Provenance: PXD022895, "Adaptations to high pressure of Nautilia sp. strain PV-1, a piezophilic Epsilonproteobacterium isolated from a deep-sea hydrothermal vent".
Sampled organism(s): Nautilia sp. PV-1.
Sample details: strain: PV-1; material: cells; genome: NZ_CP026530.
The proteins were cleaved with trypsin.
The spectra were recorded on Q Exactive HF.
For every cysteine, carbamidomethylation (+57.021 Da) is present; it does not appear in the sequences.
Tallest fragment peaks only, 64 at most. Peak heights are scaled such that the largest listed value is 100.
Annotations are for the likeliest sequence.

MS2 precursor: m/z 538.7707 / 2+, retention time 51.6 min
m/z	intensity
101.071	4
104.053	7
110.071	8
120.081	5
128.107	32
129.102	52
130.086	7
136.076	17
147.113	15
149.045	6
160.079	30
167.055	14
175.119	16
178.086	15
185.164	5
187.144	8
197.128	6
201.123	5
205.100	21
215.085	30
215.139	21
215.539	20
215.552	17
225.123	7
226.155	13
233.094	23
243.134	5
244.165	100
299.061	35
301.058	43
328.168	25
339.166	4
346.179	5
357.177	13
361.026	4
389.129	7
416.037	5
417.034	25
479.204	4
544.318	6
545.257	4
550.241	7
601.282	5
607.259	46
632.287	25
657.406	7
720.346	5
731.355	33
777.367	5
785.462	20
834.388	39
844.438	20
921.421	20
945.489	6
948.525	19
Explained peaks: 147.113 y1 +K, 244.165 y2 +P, 545.257 y5 +EGD, 632.287 y6 +S, 731.355 y7 +V, 844.438 y8 +I, 945.489 y9 +T, 233.094 b2 +MT, 346.179 b3 +I, 129.102 y1-H2O, 130.086 y1-NH3, 226.155 y2-H2O, 357.177 y7-H2O^2+, 215.085 b2-H2O, 328.168 b3-H2O, 205.100 a2, 389.129 int(SEGD), 104.053 immonium M
Putative IDs:
#1 MTIVSEGDPK: near certain
Bond coverage: 7 of 9
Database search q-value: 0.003
Order not fixed by the main ion series: E6-D8